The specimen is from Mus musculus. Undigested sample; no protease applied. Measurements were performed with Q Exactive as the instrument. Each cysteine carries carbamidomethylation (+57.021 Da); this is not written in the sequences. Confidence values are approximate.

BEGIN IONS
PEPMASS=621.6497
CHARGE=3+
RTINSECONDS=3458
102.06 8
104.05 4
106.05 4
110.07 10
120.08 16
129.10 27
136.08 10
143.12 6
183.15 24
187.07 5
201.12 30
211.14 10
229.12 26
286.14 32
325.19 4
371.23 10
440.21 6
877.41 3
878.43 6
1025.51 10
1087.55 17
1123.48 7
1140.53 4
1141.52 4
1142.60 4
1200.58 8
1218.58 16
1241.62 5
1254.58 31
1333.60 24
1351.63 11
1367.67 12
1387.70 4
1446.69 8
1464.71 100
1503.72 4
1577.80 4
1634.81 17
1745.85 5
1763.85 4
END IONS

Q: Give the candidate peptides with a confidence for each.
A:
1) VEGLPINDFSREKMDL 99%

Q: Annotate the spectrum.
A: 102.06 (immonium E) | 104.05 (immonium M) | 120.08 (immonium F) | 183.15 (internal-LP-CO) | 187.07 (internal-EG) | 201.12 (a2) | 211.14 (internal-LP) | 229.12 (b2) | 286.14 (b3) | 325.19 (internal-PIN) | 440.21 (internal-PIND) | 878.43 (y7) | 1025.51 (y8) | 1140.53 (y9) | 1254.58 (y10) | 1367.67 (y11) | 1446.69 (y12-H2O) | 1464.71 (y12) | 1577.80 (y13) | 1634.81 (y14) | 1745.85 (y15-H2O) | 1763.85 (y15)

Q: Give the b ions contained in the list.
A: b2 and b3.

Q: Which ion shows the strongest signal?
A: m/z 1464.71: y12, the last 12 residues (PINDFSREKMDL), charge 1+.

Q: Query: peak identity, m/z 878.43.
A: It is y7 at m/z 878.43: the last 7 residues (SREKMDL), charge 1+.